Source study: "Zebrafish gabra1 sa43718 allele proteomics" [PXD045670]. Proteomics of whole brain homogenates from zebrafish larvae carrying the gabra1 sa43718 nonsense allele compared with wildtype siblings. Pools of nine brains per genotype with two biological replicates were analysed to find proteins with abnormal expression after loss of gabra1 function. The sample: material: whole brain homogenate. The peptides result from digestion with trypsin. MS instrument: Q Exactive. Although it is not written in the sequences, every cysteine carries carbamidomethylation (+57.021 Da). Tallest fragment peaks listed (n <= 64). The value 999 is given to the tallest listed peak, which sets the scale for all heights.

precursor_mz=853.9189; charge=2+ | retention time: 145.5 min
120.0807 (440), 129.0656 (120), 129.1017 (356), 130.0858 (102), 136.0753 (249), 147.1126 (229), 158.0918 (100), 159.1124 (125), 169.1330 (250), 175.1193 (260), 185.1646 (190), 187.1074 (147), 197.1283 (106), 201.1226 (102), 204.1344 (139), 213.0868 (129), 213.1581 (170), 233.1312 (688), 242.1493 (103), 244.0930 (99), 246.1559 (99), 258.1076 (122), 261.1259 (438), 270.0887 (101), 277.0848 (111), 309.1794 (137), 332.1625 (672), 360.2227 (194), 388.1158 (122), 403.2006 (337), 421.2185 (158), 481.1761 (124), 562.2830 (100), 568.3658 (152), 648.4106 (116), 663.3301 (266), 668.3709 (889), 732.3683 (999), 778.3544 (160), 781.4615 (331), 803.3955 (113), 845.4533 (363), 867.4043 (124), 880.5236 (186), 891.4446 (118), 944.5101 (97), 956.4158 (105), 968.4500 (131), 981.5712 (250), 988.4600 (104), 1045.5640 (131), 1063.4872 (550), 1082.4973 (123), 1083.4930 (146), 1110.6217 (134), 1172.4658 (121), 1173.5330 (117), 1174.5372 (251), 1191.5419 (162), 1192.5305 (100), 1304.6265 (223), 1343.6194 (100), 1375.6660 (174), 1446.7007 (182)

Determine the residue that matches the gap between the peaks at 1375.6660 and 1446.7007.
The gap equals 71.0347 and corresponds to alanine (A), which has a residue mass of 71.0371.

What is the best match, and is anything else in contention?
  M(+15.99)IAALQGDLDTSDGVGK | almost certain, 99%

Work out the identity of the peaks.
y1 147.1126; y2 204.1344; y4 360.2227; y6 562.2830; y7 663.3301; y8 778.3544; y9 891.4446; y11 1063.4872; y12 1191.5419; y13 1304.6265; y14 1375.6660; y15 1446.7007; b2 261.1259; b3 332.1625; b4 403.2006; y1-H2O 129.1017; y1-NH3 130.0858; y2-NH3 187.1074; y10-H2O 988.4600; y12-H2O 1173.5330; b2-CH4SO 197.1283; a2 233.1312
Another precursor seems to contribute: GAEEM(+15.99)ETVIPVDVM(+15.99)R, charge 2, m/z 854.40; its peaks: b2 129.0656; y1 175.1193; b3 258.1076; y3 421.2185; y6 732.3683; y7 845.4533; y9 1045.5640